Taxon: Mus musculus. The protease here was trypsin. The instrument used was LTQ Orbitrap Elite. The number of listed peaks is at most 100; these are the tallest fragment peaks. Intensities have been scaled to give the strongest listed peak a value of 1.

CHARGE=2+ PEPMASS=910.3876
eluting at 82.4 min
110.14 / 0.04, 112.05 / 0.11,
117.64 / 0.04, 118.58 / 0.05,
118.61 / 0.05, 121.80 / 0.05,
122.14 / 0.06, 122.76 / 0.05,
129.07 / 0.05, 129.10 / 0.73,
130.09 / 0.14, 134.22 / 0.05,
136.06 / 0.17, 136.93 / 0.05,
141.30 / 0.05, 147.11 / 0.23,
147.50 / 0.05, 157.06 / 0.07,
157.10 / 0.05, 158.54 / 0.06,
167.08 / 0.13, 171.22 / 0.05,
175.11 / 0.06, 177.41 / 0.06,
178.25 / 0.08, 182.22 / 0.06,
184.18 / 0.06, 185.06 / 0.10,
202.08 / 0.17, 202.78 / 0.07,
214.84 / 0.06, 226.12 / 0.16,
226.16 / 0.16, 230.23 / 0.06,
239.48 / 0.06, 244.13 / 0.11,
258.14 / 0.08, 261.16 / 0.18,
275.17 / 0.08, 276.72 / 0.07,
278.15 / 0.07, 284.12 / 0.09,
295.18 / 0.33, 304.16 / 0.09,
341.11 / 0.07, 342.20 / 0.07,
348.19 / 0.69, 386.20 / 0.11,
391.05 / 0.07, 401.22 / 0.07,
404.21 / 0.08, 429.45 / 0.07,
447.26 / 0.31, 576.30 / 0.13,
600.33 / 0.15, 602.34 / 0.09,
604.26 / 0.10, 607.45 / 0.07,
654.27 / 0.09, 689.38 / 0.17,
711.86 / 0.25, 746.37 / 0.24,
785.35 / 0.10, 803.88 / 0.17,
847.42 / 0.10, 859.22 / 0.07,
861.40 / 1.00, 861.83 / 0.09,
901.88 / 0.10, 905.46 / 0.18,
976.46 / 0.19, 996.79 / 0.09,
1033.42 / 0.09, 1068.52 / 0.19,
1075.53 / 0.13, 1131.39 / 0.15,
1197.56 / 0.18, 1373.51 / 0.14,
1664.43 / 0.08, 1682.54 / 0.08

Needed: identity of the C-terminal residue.
K (lysine).

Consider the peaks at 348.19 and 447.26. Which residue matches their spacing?
That is a gap of 99.07, so it matches valine (V) (residue mass 99.07).

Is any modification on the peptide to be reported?
Yes, phosphorylation on S3.

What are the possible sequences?
- DDS(+79.97)PKEYTDLEVSNK [0.99]

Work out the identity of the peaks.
[(147.11, "y1"), (261.16, "y2"), (348.19, "y3"), (447.26, "y4"), (576.30, "y5"), (689.38, "y6"), (905.46, "y8"), (1068.52, "y9"), (1197.56, "y10"), (711.86, "y12^2"), (1131.39, "b9"), (1373.51, "b11"), (129.10, "y1-H2O"), (130.09, "y1-NH3"), (244.13, "y2-NH3"), (746.37, "y13-H3PO4^2"), (803.88, "y14-H3PO4^2"), (654.27, "b6-H3PO4"), (1033.42, "b9-H3PO4"), (861.40, "prec-H3PO4^2"), (901.88, "prec-NH3^2"), (202.08, "SN internal"), (226.16, "PK internal"), (258.14, "KE internal"), (342.20, "LEV internal")]